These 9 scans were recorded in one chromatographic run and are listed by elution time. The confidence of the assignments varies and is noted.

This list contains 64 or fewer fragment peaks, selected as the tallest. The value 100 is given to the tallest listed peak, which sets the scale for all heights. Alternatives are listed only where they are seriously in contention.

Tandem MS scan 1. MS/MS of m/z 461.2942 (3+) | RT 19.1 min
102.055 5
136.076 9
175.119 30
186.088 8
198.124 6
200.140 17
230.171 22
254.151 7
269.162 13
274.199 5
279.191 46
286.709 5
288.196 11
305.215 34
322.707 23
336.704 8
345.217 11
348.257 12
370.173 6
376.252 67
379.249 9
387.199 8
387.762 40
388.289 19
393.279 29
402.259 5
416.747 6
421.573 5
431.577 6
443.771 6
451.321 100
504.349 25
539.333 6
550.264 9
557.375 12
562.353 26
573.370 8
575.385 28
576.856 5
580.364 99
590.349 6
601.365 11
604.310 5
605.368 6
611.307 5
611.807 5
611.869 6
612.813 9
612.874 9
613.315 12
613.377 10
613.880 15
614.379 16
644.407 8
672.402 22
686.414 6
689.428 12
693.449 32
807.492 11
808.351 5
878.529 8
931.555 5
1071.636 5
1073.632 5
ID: AK[TMTpro]ANLEK[TMTpro]
Estimated confidence: 0.98
Order not fixed by the main ion series: A1-K2
Annotated peaks:
ion	m/z
y(1)	451.32
y(2)	580.36
b(3)-H2O++	279.19
cleaved tag	305.22
y(3)	693.45
b(3)	575.39
y(2)-H2O	562.35
b(2)	504.35
b(4)-NH3	672.40
b(4)	689.43
b(3)-H2O	557.38
b(4)++	345.22
b(3)++	288.20
y(4)	807.49
int. AN	186.09
b(4)-NH3++	336.70
y(5)	878.53
b(6)	931.56
imm. E	102.06

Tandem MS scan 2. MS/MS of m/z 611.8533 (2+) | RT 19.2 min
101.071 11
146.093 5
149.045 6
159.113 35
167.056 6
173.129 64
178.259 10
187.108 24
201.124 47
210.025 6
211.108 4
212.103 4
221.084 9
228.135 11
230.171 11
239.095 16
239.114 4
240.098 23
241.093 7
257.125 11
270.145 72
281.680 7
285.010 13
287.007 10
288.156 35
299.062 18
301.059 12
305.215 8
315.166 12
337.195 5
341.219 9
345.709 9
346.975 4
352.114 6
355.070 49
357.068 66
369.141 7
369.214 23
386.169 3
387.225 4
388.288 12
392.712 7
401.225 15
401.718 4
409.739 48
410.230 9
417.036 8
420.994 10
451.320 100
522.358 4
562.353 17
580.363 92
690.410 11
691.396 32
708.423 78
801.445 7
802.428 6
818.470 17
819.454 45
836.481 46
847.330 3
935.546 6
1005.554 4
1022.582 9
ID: SISVQQEK[TMTpro]
Estimated confidence: 0.99
Order not fixed by the main ion series: S1-I2
Annotated peaks:
ion	m/z
y(1)	451.32
y(2)	580.36
y(3)	708.42
b(3)-H2O	270.15
a(2)	173.13
y(4)-H2O++	409.74
b(2)	201.12
y(4)	836.48
y(4)-NH3	819.45
int. SV-CO	159.11
b(3)	288.16
y(3)-NH3	691.40
int. SV	187.11
b(4)-H2O	369.21
y(4)-H2O	818.47
y(2)-H2O	562.35
int. SVQ	315.17
int. VQ	228.14
int. QQ	257.13
y(3)-H2O	690.41
imm. Q	101.07
y(4)-NH3++	410.23
y(6)	1022.58
cleaved tag	305.22
y(5)	935.55
y(6)-NH3	1005.55
b(4)	387.23
int. QQE	386.17

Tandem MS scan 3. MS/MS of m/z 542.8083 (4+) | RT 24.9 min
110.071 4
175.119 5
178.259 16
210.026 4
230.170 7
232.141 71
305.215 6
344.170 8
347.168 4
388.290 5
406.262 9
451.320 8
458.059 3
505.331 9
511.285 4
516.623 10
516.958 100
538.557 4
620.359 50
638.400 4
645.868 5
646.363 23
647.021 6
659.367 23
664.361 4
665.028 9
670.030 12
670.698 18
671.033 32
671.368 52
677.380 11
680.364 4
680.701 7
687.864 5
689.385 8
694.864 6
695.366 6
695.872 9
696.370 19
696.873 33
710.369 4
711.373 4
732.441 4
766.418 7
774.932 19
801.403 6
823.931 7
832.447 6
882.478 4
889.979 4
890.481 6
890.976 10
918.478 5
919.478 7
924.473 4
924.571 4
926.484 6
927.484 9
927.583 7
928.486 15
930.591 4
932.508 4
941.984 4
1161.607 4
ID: [TMTpro]-TVDGPSGK[TMTpro]LW[Oxidation]RDGR
Estimated confidence: 0.70
Other possibilities: another sequence or form [0.30]
Annotated peaks:
ion	m/z
y(11)+++	516.96
y(2)	232.14
b(3)	620.36
b(12)+++	646.36
b(4)-H2O	659.37
y(11)++	774.93
b(4)	677.38
b(1)	406.26
b(2)	505.33
y(5)-H2O++	344.17
y(9)-NH3++	689.39
y(11)-NH3++	766.42
y(12)-NH3++	823.93
y(12)++	832.45
y(6)-NH3	801.40
cleaved tag	305.22
y(8)-NH3++	645.87
b(7)	918.48
y(1)	175.12
y(3)	347.17
precursor-NH3++++	538.56
b(9)++	732.44

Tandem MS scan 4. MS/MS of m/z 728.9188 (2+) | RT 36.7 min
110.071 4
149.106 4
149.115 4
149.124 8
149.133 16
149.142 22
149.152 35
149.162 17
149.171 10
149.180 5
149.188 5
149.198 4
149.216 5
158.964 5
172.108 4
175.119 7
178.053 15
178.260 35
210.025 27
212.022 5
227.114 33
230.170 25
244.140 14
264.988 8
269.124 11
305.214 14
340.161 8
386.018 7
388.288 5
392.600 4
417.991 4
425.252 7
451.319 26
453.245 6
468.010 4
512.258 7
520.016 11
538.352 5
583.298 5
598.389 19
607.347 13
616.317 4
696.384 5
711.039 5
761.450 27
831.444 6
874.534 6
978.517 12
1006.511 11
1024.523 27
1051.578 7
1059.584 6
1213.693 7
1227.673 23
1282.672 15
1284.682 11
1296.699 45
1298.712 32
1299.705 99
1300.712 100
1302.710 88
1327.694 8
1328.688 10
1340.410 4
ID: SRPGNALYFK[TMTpro]
Estimated confidence: 0.99
Order not fixed by the main ion series: S1-R2, P3-N5
Annotated peaks:
ion	m/z
b(2)-NH3	227.11
y(3)	761.45
y(1)	451.32
y(2)	598.39
cleaved tag	305.21
b(2)	244.14
y(8)++	607.35
a(9)	978.52
b(9)	1006.51
y(8)	1213.69
b(5)	512.26
y(4)	874.53
b(6)	583.30
b(7)	696.38

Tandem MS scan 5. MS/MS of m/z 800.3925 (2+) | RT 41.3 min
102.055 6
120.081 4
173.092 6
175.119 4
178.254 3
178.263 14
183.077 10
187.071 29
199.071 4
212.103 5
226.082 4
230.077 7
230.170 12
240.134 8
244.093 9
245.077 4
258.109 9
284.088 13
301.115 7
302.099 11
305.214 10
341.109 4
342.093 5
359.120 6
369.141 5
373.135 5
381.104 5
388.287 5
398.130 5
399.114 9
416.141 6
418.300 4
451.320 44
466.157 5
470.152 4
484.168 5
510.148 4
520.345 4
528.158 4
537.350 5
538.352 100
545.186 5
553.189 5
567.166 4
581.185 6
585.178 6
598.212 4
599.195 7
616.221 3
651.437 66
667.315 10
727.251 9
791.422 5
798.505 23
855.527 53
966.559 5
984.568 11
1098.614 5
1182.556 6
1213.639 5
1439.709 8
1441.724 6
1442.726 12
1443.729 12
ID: EAGEDNEGFLSK[TMTpro]
Estimated confidence: 0.99
Order not fixed by the main ion series: E1-G3
Annotated peaks:
ion	m/z
y(2)	538.35
y(3)	651.44
y(5)	855.53
y(1)	451.32
int. GE	187.07
y(4)	798.51
int. GED-H2O	284.09
y(6)	984.57
int. GED	302.10
cleaved tag	305.21
b(2)-H2O	183.08
b(7)-H2O	727.25
b(3)	258.11
int. NE	244.09
b(6)-NH3	599.20
int. NEG	301.12
int. DN	230.08
a(2)	173.09
int. GEDN	416.14
a(1)	102.06
int. EDN	359.12
b(4)-H2O	369.14
b(5)-H2O	484.17
y(7)	1098.61
y(8)	1213.64
int. AGED	373.14
y(6)-H2O	966.56
int. ED	245.08
b(6)-H2O	598.21
imm. F	120.08
int. NE-H2O	226.08
int. EDN-H2O	341.11
y(2)-H2O	520.35
b(6)	616.22

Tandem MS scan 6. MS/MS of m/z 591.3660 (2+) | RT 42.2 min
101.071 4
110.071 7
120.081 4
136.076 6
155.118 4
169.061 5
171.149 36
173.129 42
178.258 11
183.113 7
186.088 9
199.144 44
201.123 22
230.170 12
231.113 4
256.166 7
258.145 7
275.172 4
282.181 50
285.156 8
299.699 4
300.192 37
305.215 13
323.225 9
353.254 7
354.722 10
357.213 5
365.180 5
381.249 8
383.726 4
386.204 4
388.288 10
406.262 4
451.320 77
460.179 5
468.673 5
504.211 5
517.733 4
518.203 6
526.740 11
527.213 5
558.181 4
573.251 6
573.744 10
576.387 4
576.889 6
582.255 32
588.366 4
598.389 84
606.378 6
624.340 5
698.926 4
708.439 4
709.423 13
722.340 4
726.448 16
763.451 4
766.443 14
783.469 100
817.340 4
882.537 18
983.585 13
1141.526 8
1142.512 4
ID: VVTVGQFK[TMTpro]
Estimated confidence: 0.99
Order not fixed by the main ion series: none
Annotated peaks:
ion	m/z
y(4)	783.47
y(2)	598.39
y(1)	451.32
b(3)-H2O	282.18
b(2)	199.14
int. VT-CO	173.13
b(3)	300.19
a(2)	171.15
int. VT	201.12
y(5)	882.54
y(3)	726.45
y(4)-NH3	766.44
cleaved tag	305.22
y(3)-NH3	709.42
y(6)	983.59
int. GQ	186.09
int. VGQ	285.16
b(4)-H2O	381.25
int. TVG	258.15
int. VT-H2O	183.11
int. VTVG	357.21
imm. Q	101.07
y(4)-NH3++	383.73
imm. F	120.08
int. TVGQ	386.20
y(3)-H2O	708.44

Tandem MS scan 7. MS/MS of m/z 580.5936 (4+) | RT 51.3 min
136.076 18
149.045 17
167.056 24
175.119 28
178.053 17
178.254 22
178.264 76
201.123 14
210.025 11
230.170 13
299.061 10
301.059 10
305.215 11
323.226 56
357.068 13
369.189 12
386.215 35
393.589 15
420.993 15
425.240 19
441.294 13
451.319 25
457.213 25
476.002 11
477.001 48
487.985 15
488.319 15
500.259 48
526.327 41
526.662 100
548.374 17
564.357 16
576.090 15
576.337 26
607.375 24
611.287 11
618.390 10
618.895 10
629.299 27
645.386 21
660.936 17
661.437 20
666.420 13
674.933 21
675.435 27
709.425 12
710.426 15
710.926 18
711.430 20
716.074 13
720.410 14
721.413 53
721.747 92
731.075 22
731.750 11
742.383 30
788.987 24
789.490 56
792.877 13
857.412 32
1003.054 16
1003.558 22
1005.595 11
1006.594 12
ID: [TMTpro]-RK[TMTpro]GVEGLIDIENPNR via the M+1 peak
Estimated confidence: 0.99
Order not fixed by the main ion series: R1-E5, P13-N14
Annotated peaks:
ion	m/z
b(9)+++ 13C	526.66
b(9)++ 13C	789.49
y(4)	500.26
b(9)+++	526.33
y(3)	386.22
y(7)	857.41
y(6)	742.38
y(1)	175.12
y(5)	629.30
b(7)++ 13C	675.44
precursor-NH3++++ 13C	576.34
b(9)++	788.99
b(7)++	674.93
b(5)+++	393.59
precursor-NH3++++	576.09
b(8)+++ 13C	488.32
b(8)+++	487.99
b(7)-NH3++	666.42
y(3)-NH3	369.19
b(13)-H2O++	1006.59
cleaved tag	305.22
y(5)-H2O	611.29
b(6)++ 13C	618.90
b(6)++	618.39

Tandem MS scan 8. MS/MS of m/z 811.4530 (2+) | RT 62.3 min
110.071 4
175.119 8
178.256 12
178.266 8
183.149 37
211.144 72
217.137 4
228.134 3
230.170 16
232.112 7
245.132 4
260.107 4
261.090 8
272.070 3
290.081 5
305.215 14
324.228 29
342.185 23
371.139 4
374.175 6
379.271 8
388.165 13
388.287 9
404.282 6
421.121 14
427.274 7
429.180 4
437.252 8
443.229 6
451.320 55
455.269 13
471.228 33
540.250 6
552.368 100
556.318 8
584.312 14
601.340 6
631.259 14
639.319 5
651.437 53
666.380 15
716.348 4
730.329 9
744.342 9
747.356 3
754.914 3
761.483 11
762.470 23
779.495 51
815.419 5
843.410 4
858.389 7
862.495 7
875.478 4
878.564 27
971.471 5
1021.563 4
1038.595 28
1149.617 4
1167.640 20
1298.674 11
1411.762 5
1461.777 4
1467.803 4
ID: LPLMEC[Carbamidomethyl]VQVTK[TMTpro]
Estimated confidence: 0.99
Order not fixed by the main ion series: none
Annotated peaks:
ion	m/z
y(2)	552.37
b(2)	211.14
y(1)	451.32
y(3)	651.44
y(4)	779.50
a(2)	183.15
int. PLME	471.23
b(3)	324.23
y(6)	1038.60
y(5)	878.56
y(4)-NH3	762.47
int. PLM	342.19
y(7)	1167.64
b(5)	584.31
int. MEC[Carbamidomethyl]	421.12
int. PLMEC[Carbamidomethyl]	631.26
cleaved tag	305.22
int. C[Carbamidomethyl]VQ	388.17
b(4)	455.27
y(4)-H2O	761.48
y(8)	1298.67
int. PLMEC[Carbamidomethyl]V	730.33
b(6)	744.34
int. ME	261.09
a(5)	556.32
int. C[Carbamidomethyl]V-CO	232.11
a(4)	427.27
int. LME	374.18
a(7)	815.42
b(8)	971.47
y(9)	1411.76
int. EC[Carbamidomethyl]	290.08
int. LM	245.13
b(7)	843.41
a(6)	716.35
int. C[Carbamidomethyl]V	260.11
y(7)-H2O	1149.62
y(6)-NH3	1021.56
int. LM-CO	217.14
y(10)++	754.91
int. EC[Carbamidomethyl]-H2O	272.07
int. VQ	228.13

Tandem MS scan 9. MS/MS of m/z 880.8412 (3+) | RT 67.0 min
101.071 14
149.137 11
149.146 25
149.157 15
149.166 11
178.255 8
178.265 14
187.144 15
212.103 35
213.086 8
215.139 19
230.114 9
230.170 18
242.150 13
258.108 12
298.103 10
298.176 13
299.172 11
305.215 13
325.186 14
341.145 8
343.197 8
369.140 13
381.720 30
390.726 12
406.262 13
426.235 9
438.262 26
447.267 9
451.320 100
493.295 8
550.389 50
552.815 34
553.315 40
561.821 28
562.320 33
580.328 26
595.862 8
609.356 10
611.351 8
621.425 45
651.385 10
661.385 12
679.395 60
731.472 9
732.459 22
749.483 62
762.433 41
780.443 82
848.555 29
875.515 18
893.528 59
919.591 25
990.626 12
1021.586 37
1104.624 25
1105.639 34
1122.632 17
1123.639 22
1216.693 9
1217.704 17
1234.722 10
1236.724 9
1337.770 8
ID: [TMTpro]-TSSVTLQTITAQN[Deamidated]AAVQAVK[TMTpro]
Estimated confidence: 0.95
Order not fixed by the main ion series: I9-N13
Annotated peaks:
ion	m/z
y(1)	451.32
b(5)	780.44
y(4)	749.48
b(4)	679.40
b(6)	893.53
y(2)	550.39
y(3)	621.43
b(5)-H2O	762.43
b(7)	1021.59
int. QT-H2O	212.10
b(3)-H2O	562.32
y(5)	848.56
b(3)	580.33
y(6)	919.59
b(8)-H2O	1104.62
y(4)-NH3	732.46
b(8) 13C	1123.64
int. TL	215.14
b(6)-H2O	875.52
b(9)-H2O	1217.70
b(8)	1122.63
int. TL-CO	187.14
int. TLQ-H2O	325.19
imm. Q	101.07
b(1)	406.26
int. LQ	242.15
cleaved tag	305.22
int. N[Deamidated]AA	258.11
y(7)	990.63
b(4)-H2O	661.39
int. AVQ	299.17
y(9)-NH3	1216.69
int. QT	230.11
y(4)-H2O	731.47
b(2)	493.30
int. TLQ	343.20

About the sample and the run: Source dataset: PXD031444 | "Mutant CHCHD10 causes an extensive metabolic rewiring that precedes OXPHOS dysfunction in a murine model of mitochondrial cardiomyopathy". In terms of species, the sample is from Mus musculus. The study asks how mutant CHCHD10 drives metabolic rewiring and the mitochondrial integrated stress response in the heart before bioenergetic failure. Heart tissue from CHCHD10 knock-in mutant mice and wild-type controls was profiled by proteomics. Sample conditions: material: heart. The enzyme used for digestion was trypsin. Note that the data were acquired on Orbitrap Fusion Lumos with HCD fragmentation.